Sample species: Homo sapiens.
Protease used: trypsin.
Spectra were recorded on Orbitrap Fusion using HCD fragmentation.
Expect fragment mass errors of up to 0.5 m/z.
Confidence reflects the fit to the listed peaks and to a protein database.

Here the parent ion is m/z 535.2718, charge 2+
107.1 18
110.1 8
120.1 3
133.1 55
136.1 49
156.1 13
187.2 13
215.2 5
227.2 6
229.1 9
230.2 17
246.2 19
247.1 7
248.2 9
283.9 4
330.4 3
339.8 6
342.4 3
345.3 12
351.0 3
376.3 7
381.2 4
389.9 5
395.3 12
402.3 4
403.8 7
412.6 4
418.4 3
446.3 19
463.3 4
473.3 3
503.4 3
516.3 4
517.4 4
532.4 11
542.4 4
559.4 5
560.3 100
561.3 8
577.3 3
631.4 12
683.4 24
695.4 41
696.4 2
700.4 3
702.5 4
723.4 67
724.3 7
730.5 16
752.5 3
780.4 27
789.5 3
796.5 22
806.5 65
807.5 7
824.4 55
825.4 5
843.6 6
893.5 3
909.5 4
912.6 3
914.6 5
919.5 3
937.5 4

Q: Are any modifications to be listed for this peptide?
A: Yes, the peptide is modified: a TMT 6/10/11-plex tag on the N-terminus.

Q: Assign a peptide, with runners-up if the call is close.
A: (tmt)-DTNYTLN
P(correct): 0.99

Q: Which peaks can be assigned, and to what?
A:
133.1: y1
246.2: y2
345.3: b1
446.3: b2
560.3: b3
723.4: b4
824.4: b5
937.5: b6
229.1: y2-NH3
542.4: b3-H2O
806.5: b5-H2O
919.5: b6-H2O
418.4: a2
532.4: a3
695.4: a4
796.5: a5
909.5: a6
136.1: Imm-Y
561.3: b3 isotope
724.3: b4 isotope
825.4: b5 isotope